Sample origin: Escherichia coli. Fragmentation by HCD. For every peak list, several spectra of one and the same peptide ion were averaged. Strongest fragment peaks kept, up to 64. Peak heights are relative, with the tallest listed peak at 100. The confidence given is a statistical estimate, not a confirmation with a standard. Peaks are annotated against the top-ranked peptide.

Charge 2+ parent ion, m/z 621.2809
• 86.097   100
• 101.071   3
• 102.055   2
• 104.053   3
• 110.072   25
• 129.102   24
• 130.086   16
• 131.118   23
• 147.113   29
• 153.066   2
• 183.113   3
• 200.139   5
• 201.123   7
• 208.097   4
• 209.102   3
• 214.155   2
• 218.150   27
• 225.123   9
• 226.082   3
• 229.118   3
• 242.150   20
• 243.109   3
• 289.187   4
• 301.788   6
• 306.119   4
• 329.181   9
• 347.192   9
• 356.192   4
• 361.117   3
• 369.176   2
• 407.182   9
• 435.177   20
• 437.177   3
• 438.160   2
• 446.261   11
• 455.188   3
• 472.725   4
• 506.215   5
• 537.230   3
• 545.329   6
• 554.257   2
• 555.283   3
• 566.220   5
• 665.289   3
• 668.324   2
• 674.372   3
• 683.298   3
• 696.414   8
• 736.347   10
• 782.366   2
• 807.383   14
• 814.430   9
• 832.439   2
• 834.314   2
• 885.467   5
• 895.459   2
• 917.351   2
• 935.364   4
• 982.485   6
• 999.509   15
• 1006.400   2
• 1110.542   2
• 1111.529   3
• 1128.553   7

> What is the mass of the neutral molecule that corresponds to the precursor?
In daltons, 1240.547, from (m/z − 1.00728) × 2.

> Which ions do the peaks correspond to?
110.072 imm. H, 129.102 y1-H2O, 130.086 y1-NH3, 147.113 y1, 200.139 y2-H2O, 201.123 y2-NH3, 218.150 y2, 289.187 y3, 407.182 a3, 435.177 b3, 472.725 y10^2, 506.215 b4, 736.347 y8, 807.383 y9, 834.314 b8-H2O, 935.364 b9-H2O, 1006.400 b10-H2O

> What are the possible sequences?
{"Q[Gln->pyro-Glu]WHADGSSTAAK": 0.99}

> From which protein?
Leucine-specific-binding protein (livK, P04816), residues 358 to 369.